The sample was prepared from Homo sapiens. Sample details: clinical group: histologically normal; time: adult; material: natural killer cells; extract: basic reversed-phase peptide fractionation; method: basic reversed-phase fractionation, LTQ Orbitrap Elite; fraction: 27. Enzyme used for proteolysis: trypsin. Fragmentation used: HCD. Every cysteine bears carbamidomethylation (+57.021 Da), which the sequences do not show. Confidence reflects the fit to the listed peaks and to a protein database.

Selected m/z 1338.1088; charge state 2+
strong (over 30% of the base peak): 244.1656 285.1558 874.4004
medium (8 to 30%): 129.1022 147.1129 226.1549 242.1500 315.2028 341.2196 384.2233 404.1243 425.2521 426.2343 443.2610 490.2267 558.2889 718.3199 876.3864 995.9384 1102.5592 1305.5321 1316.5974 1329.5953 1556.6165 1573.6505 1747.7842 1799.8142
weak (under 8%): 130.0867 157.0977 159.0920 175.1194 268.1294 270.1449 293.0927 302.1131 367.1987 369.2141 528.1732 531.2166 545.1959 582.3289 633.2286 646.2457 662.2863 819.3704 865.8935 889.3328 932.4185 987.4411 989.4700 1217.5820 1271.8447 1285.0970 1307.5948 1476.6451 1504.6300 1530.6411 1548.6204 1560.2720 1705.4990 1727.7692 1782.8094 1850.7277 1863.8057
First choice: (+43.01)-LQVWDQDSGRDDDLLGTCDQAPK (confidence 99%)
Error: +3.8 ppm | Explained intensity: 72% | Protein match: Perforin-1 (PRF1, P14222) | Species: Homo sapiens | Precursor neutral mass: 2674.203 Da | Order taken from the database: W4-D5, Q6-D7, S8-D12
Annotated peaks:
* 244.1656 = y2
* 285.1558 = b2
* 874.4004 = y16^2+
* 315.2028 = y3
* 226.1549 = y2-H2O
* 876.3864 = y8
* 443.2610 = y4
* 129.1022 = a1
* 384.2233 = b3
* 426.2343 = y4-NH3
* 147.1129 = y1
* 1329.5953 = precursor-NH3^2+
* 995.9384 = y18^2+
* 1747.7842 = y16
* 425.2521 = y4-H2O
* 558.2889 = y5
* 718.3199 = y6
* 1573.6505 = b13
* 404.1243 = int. CDQ
* 1556.6165 = b13-NH3
* 1799.8142 = b15
* 1102.5592 = y10
* 989.4700 = y9
* 268.1294 = b2-NH3
* 1217.5820 = y11
* 819.3704 = y7
* 159.0920 = imm. W
* 157.0977 = b1
* 367.1987 = b3-NH3
* 1782.8094 = b15-NH3
* 545.1959 = int. WDQD
* 302.1131 = int. WD
* 865.8935 = y16-NH3^2+
* 130.0867 = y1-NH3